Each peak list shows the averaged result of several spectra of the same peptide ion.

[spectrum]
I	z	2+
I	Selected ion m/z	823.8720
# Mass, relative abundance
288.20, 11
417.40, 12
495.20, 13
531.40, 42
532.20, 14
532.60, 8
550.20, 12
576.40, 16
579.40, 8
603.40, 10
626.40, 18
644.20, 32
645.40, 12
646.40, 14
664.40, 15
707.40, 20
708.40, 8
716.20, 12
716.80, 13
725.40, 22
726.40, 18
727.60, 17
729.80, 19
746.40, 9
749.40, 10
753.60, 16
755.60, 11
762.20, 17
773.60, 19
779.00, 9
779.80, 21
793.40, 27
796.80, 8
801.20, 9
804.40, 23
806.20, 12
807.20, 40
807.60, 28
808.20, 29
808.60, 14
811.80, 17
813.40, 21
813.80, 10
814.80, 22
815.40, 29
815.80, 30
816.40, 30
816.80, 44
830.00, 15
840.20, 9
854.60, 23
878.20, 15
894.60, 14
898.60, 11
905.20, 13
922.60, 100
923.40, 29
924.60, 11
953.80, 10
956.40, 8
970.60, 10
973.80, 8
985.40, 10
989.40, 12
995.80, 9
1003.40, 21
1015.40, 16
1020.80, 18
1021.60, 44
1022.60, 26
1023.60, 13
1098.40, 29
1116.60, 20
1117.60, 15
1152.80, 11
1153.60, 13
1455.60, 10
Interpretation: TDYDMVDYLNELR 0.99
Monoisotopic mass: 1645.7294 Da | Share of listed intensity explained: 34%
Ions assigned: 288.20 -> y2, 417.40 -> y3, 495.20 -> b4, 531.40 -> y4, 626.40 -> b5, 707.40 -> b6-H2O, 708.40 -> b6-H2O isotope, 725.40 -> b6, 773.60 -> y12^2, 807.60 -> y6, 922.60 -> y7, 923.40 -> y7 isotope, 985.40 -> b8-H2O, 1003.40 -> b8, 1021.60 -> y8, 1022.60 -> y8 isotope, 1116.60 -> b9, 1117.60 -> b9 isotope, 1152.80 -> y9, 1455.60 -> b12-NH3

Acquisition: Sample source (organism): Danio rerio. Peptides were fragmented with CID. Fragment tolerance: 0.5 m/z.